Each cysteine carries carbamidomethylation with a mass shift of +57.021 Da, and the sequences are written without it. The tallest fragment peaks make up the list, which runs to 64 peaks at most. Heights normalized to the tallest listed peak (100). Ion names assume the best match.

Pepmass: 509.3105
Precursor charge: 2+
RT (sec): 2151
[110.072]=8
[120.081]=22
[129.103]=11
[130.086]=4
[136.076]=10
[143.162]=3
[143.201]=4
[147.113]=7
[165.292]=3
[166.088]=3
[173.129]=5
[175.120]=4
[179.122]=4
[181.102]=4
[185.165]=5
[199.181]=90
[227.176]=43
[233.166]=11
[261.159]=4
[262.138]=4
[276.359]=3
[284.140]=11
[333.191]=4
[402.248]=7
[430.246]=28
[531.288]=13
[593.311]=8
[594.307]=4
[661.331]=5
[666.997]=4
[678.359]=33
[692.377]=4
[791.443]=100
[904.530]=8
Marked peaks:
- y1 +R, 175.120
- y3 +NL, 402.248
- y4 +E, 531.288
- y5 +F, 678.359
- y6 +L, 791.443
- y7 +I, 904.530
- b2 +LI, 227.176
- y5-NH3, 661.331
- a2, 199.181
- LF-CO internal, 233.166
- LF internal, 261.159
- Imm-F, 120.081
Hits:
#1 LILFENLR | secure, 99%
PTMs: none
Monoisotopic mass: 1016.6019 Da
Share of listed intensity explained: 71%
Bond coverage: 6 of 7
Precursor neutral mass: 1016.606 Da
Residues whose order the peaks leave open: N6-L7

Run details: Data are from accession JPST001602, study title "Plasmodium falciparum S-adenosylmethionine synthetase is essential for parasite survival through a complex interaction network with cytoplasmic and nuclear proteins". The study characterises S-adenosylmethionine synthetase (PfSAMS) of Plasmodium falciparum with a conditional knockdown and proximity-dependent biotin identification (BioID). Parasite lines expressing PfSAMS fused to GFP-BirA were biotin-labelled, and biotinylated proteins from schizonts or gametocytes were enriched on streptavidin and compared with controls to define the PfSAMS interaction network. Digest: trypsin. Fragmentation: HCD.